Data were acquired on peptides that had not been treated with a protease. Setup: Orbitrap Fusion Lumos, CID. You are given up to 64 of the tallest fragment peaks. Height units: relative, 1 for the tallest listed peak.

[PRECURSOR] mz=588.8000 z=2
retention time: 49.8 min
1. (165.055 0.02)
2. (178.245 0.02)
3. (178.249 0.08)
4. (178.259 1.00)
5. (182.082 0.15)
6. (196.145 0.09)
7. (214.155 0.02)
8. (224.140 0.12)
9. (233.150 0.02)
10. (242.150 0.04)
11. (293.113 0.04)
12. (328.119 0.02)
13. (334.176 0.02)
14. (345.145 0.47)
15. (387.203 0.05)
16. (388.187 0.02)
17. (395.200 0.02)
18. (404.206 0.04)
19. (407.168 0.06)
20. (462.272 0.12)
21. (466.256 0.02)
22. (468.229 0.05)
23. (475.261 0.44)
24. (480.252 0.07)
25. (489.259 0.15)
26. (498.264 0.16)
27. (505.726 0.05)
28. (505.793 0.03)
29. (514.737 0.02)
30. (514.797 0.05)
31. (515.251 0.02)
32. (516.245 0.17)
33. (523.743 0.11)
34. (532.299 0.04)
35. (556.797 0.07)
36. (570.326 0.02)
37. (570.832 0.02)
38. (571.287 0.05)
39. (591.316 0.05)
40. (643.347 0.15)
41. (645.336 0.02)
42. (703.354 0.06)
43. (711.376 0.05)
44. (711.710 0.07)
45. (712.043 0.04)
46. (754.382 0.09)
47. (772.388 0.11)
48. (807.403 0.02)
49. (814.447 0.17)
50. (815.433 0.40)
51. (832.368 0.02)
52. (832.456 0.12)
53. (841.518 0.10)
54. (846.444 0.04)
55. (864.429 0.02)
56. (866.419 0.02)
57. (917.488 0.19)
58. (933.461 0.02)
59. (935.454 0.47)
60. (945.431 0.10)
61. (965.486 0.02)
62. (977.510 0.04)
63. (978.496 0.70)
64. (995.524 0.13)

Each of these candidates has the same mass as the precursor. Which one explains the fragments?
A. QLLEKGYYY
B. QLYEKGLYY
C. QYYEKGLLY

Option B, QLYEKGLYY. Matched b and y ions per candidate: 8 for A, 11 for B and 3 for C.

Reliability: high
Assignments:
* 182.082 = y1
* 345.145 = y2
* 515.251 = y4
* 643.347 = y5
* 772.388 = y6
* 935.454 = y7
* 468.229 = y7^2
* 242.150 = b2
* 832.456 = b7
* 995.524 = b8
* 498.264 = b8^2
* 754.382 = y6-H2O
* 224.140 = b2-H2O
* 387.203 = b3-H2O
* 388.187 = b3-NH3
* 516.245 = b4-H2O
* 814.447 = b7-H2O
* 815.433 = b7-NH3
* 977.510 = b8-H2O
* 978.496 = b8-NH3
* 489.259 = b8-H2O^2
* 214.155 = a2
* 293.113 = internal-YE
* 334.176 = internal-GLY
* 462.272 = internal-KGLY